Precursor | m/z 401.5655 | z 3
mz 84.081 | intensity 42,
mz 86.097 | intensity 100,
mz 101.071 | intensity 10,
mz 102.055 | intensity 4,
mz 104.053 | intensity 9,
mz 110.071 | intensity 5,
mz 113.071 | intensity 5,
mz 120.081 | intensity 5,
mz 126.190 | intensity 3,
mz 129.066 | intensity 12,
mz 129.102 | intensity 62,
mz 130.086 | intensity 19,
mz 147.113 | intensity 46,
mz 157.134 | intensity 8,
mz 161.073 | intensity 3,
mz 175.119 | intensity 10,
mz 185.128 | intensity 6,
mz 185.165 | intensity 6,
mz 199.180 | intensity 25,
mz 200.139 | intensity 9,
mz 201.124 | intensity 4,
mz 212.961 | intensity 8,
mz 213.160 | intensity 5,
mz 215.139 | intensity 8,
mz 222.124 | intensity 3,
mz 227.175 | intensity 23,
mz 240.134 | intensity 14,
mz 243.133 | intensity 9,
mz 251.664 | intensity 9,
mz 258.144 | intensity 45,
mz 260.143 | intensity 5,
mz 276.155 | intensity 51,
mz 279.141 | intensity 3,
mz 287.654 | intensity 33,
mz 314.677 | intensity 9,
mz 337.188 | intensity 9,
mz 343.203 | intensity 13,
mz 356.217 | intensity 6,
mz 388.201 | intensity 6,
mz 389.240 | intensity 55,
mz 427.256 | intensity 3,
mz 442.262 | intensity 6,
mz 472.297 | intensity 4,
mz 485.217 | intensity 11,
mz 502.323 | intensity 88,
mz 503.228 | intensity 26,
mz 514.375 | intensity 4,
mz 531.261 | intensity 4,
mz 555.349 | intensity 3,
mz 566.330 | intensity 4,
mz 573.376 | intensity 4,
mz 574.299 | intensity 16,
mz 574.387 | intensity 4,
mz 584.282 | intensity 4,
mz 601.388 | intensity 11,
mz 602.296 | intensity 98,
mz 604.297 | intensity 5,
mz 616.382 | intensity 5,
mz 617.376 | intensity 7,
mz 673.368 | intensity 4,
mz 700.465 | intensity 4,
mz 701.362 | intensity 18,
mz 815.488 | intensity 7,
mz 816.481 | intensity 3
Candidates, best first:
1. AGMKDVVLLEK (99%)
Modified residues: none
Calculated mass: 1201.6740 Da
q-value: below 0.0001
Source protein: Dimethylglycine dehydrogenase (DMGDH, F1MDJ6)
Protein's organism: Bos taurus
Observed mass: 1201.675 Da
Residues the ladder does not order: none
Peaks accounted for: 86.097 (imm. L/I) | 602.296 (b6) | 502.323 (y4) | 129.102 (y1-H2O) | 389.240 (y3) | 276.155 (y2) | 147.113 (y1) | 258.144 (y2-H2O) | 84.081 (imm. K-NH3) | 503.228 (b5) | 199.180 (int. LL-CO) | 227.175 (int. LL) | 130.086 (y1-NH3) | 701.362 (b7) | 574.299 (a6) | 129.066 (b2) | 485.217 (b5-H2O) | 601.388 (y5) | 101.071 (a2) | 243.133 (int. LE) | 104.053 (imm. M) | 251.664 (y4²⁺) | 215.139 (int. LE-CO) | 815.488 (y7) | 442.262 (int. KDVV) | 356.217 (int. LLE) | 185.165 (int. VL-CO) | 388.201 (b4) | 213.160 (int. VL) | 260.143 (int. MK) | 584.282 (b6-H2O) | 566.330 (y10²⁺) | 700.465 (y6) | 472.297 (y8²⁺) | 102.055 (imm. E) | 673.368 (a7) | 427.256 (int. DVVL)

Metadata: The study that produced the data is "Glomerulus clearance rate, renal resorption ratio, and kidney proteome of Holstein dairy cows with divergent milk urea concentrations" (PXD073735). organism=Bos taurus. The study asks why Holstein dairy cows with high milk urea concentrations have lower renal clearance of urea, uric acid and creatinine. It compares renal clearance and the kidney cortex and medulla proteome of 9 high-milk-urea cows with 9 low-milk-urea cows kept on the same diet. Kidney cortex and medulla powder was lysed, separated by SDS-PAGE, and each lane cut into 10 slices for in-gel trypsin digestion. Peptides were run on EASY-nLC 1200 C18 nanoLC with a Q Exactive HF Orbitrap; slice data merged per animal. Sample details: strain: German Holstein; material: kidney cortex and medulla; medium: total mixed ration, 15% crude protein. The digestion used trypsin. Acquisition instrument: Q Exactive HF.